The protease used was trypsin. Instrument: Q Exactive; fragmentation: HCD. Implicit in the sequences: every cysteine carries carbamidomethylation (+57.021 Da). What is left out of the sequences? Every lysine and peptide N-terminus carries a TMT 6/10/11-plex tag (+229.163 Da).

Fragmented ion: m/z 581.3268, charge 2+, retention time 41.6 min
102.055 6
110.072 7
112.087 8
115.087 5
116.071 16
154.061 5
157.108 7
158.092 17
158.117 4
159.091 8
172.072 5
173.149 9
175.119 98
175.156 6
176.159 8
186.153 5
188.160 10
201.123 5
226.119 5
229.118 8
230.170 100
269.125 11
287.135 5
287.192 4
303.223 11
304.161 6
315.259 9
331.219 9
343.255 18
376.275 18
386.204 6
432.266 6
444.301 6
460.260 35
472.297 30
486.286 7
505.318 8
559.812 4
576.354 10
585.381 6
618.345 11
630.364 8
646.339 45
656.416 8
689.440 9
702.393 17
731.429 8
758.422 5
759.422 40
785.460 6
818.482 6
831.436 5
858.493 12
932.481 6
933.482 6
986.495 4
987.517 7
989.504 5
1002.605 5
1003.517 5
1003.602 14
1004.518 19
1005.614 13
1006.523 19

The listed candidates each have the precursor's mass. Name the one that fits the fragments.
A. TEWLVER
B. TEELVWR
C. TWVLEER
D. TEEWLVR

A fits best.

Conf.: near certain, 98%
Marked peaks:
230.17: whole tag
175.12: y1
646.34: b3
759.42: b4
460.26: b2
158.09: y1-NH3
702.39: y5
858.49: b5
618.35: a3
303.22: a1
331.22: b1
229.12: internal VE
731.43: a4
112.09: Imm-R-NH3
159.09: Imm-W
157.11: y1-H2O
386.20: y3-NH3
432.27: a2
304.16: y2
102.06: Imm-E
201.12: internal VE-CO
831.44: y6
287.14: y2-NH3